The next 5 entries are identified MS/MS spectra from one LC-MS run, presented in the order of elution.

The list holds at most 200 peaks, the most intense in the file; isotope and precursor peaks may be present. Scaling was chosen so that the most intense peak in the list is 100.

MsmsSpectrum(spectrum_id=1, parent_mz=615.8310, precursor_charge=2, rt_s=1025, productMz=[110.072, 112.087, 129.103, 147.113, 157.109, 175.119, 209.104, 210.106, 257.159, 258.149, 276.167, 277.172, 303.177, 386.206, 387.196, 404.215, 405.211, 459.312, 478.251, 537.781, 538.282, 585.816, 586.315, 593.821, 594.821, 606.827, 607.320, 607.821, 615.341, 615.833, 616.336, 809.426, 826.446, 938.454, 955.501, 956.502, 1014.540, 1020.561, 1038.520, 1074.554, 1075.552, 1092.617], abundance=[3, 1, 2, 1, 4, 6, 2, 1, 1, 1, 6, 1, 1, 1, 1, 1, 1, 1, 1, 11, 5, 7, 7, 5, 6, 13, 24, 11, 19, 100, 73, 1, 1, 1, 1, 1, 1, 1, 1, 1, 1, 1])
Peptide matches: {"RLAAEREETR": 0.90}
Fragment annotation: 175.119 (y1), 276.167 (y2), 405.211 (y3), 1074.554 (y9), 537.781 (y9^2), 826.446 (b7), 955.501 (b8), 478.251 (b8^2), 157.109 (y1-H2O), 387.196 (y3-H2O), 809.426 (b7-NH3), 606.827 (prec-H2O^2), 607.320 (prec-NH3^2), 615.833 (prec^2), 112.087 (imm R-NH3), 277.172 (y2+i), 538.282 (y9^2+i), 607.821 (prec-NH3^2+i), 616.336 (prec^2+i), 956.502 (b8+i), 1075.552 (y9+i)

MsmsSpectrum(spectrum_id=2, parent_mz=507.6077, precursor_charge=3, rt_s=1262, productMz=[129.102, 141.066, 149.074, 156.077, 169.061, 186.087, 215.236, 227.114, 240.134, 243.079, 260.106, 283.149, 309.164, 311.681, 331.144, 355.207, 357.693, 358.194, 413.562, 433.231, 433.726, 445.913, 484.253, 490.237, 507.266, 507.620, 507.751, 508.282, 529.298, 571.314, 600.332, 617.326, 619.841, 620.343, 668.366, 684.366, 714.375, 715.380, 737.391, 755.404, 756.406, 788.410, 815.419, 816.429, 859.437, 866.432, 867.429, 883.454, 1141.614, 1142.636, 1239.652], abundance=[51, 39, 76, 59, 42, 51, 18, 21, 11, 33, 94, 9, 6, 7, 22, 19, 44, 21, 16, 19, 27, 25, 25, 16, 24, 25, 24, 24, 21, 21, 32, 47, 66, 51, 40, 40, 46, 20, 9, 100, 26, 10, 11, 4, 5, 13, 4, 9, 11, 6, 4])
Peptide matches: {"ANPPPTKTPPASASGK": 0.90}
Fragment annotation: 617.326 (y7), 309.164 (y7^2), 714.375 (y8), 357.693 (y8^2), 815.419 (y9), 1141.614 (y12), 571.314 (y12^2), 619.841 (y13^2), 413.562 (y13^3), 668.366 (y14^2), 445.913 (y14^3), 186.087 (b2), 129.102 (y1-H2O), 169.061 (b2-NH3), 358.194 (y8^2+i), 620.343 (y13^2+i), 715.380 (y8+i), 816.429 (y9+i)
Apparently also in the isolation window: MQASIEKAH (2+), giving 156.077 (y1), 227.114 (y2), 260.106 (b2), 331.144 (b3), 355.207 (y3), 484.253 (y4), 684.366 (y6), 755.404 (y7), 859.437 (b8)

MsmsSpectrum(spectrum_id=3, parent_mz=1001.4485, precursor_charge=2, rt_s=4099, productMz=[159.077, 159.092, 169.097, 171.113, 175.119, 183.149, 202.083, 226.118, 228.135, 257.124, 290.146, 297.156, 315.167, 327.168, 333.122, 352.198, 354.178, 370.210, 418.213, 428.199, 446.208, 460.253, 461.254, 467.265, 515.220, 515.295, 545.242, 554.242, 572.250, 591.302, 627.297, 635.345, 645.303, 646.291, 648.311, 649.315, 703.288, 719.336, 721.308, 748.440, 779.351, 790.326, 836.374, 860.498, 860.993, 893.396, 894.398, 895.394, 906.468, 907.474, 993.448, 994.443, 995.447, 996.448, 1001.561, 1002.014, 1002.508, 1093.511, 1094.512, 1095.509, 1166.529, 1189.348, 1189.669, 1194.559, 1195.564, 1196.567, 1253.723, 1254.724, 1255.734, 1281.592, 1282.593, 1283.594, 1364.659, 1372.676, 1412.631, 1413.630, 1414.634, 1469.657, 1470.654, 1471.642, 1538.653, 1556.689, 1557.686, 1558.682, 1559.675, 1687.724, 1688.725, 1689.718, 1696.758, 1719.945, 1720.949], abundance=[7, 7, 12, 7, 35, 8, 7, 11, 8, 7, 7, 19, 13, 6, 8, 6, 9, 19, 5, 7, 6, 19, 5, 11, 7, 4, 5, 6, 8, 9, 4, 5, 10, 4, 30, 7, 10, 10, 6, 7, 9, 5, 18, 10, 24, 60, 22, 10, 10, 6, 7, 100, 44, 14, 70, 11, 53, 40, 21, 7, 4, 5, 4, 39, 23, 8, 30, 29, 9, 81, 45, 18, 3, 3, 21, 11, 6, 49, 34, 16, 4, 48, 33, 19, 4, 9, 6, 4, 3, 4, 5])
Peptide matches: {"LGGSMSGMSTVTGGMGMGLDR": 0.99}
Fragment annotation: 175.119 (y1), 290.146 (y2), 460.253 (y4), 648.311 (y6), 779.351 (y7), 836.374 (y8), 893.396 (y9), 994.443 (y10), 1093.511 (y11), 1194.559 (y12), 1281.592 (y13), 1412.631 (y14), 1469.657 (y15), 1556.689 (y16), 1687.724 (y17), 171.113 (b2), 228.135 (b3), 315.167 (b4), 446.208 (b5), 721.308 (b8), 1166.529 (b13), 297.156 (b4-H2O), 428.199 (b5-H2O), 572.250 (b7-H2O), 703.288 (b8-H2O), 790.326 (b9-H2O), 418.213 (a5), 159.077 (TG internal), 202.083 (GGS internal), 333.122 (GGSM internal), 461.254 (y4+i), 649.315 (y6+i), 894.398 (y9+i), 895.394 (y9+2i), 995.447 (y10+i), 996.448 (y10+2i), 1094.512 (y11+i), 1095.509 (y11+2i), 1195.564 (y12+i), 1196.567 (y12+2i), 1282.593 (y13+i), 1283.594 (y13+2i), 1413.630 (y14+i), 1414.634 (y14+2i), 1470.654 (y15+i), 1557.686 (y16+i), 1558.682 (y16+2i), 1559.675 (y16+3i), 1688.725 (y17+i), 1689.718 (y17+2i)

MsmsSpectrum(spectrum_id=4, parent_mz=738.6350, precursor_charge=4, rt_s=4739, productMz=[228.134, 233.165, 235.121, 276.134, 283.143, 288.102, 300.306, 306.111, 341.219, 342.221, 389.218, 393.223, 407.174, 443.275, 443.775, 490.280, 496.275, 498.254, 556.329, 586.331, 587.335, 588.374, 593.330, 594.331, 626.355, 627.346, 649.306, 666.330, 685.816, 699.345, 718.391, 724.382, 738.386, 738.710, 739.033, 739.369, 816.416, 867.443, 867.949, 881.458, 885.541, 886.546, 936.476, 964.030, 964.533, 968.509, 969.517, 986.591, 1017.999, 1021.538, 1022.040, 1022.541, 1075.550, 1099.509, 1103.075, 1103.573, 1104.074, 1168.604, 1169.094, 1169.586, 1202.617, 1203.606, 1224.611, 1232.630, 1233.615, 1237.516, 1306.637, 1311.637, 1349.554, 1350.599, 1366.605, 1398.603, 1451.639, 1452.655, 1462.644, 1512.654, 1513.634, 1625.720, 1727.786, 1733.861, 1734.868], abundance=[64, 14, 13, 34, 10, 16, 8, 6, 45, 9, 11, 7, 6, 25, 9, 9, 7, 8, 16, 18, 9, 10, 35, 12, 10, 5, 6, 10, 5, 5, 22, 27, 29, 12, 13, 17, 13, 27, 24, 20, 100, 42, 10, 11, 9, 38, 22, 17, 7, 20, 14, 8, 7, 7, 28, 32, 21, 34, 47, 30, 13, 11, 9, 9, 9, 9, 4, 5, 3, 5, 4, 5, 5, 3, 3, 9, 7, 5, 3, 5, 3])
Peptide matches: {"NLIFQMYDEGEREINITPSLAEKIK": 0.90}
Fragment annotation: 588.374 (y5), 885.541 (y8), 443.275 (y8^2), 986.591 (y9), 964.030 (y17^2), 1021.538 (y18^2), 1103.075 (y19^2), 1168.604 (y20^2), 1232.630 (y21^2), 228.134 (b2), 341.219 (b3), 1625.720 (b13), 276.134 (FQ internal), 389.218 (IFQ internal), 407.174 (FQM internal), 498.254 (PSLAE internal), 626.355 (PSLAEK internal), 342.221 (b3+i), 443.775 (y8^2+i), 886.546 (y8+i), 964.533 (y17^2+i), 1022.040 (y18^2+i), 1022.541 (y18^2+2i), 1103.573 (y19^2+i), 1104.074 (y19^2+2i)

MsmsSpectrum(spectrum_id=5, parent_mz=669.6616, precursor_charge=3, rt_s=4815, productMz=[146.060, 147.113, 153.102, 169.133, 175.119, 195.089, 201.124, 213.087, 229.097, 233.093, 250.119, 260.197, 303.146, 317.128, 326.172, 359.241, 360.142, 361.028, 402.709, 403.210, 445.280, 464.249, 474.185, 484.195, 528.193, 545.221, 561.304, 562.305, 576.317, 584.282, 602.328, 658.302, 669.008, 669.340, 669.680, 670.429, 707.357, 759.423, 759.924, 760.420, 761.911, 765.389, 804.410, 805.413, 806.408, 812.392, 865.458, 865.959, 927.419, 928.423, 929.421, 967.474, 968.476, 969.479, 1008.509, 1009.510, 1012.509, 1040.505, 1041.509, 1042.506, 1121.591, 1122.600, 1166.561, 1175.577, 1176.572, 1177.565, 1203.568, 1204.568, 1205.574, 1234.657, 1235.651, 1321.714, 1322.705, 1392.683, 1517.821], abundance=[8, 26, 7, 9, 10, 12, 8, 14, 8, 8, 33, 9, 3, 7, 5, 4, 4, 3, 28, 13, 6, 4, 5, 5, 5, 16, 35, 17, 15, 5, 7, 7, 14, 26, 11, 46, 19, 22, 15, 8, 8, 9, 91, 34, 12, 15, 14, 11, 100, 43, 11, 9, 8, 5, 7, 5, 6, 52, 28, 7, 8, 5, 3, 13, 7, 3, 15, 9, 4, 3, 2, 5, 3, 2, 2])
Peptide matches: {"YRYTLDDLYPMMNALK": 0.99}
Fragment annotation: 147.113 (y1), 260.197 (y2), 445.280 (y4), 576.317 (y5), 707.357 (y6), 804.410 (y7), 402.709 (y7^2), 967.474 (y8), 584.282 (b4), 812.392 (b6), 927.419 (b7), 1040.505 (b8), 1203.568 (b9), 303.146 (b2-NH3), 1012.509 (a8), 1175.577 (a9), 317.128 (MNA internal), 360.142 (PMM internal), 474.185 (PMMN internal), 545.221 (PMMNA internal), 658.302 (PMMNAL internal), 403.210 (y7^2+i), 805.413 (y7+i), 928.423 (b7+i), 929.421 (b7+2i), 968.476 (y8+i), 969.479 (y8+2i), 1041.509 (b8+i), 1042.506 (b8+2i), 1176.572 (a9+i), 1177.565 (a9+2i), 1204.568 (b9+i), 1205.574 (b9+2i)
Apparently also in the isolation window: NYPDPVSIIDKYGADALR (3+), giving 175.119 (y1), 359.241 (y3), 602.328 (y6), 765.389 (y7), 1008.509 (y9), 1121.591 (y10), 1321.714 (y12)

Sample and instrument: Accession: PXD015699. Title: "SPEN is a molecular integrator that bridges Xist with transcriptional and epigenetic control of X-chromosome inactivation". Species of origin: Mus musculus. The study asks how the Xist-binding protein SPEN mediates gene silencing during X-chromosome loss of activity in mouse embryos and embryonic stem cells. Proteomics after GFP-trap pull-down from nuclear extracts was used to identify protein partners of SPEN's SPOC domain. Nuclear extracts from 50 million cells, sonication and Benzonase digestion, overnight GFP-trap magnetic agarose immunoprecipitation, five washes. Sample details: material: nuclear extract; extract: GFP-trap immunoprecipitate. The digesting enzyme was trypsin. Instrument: Q Exactive HF-X, HCD.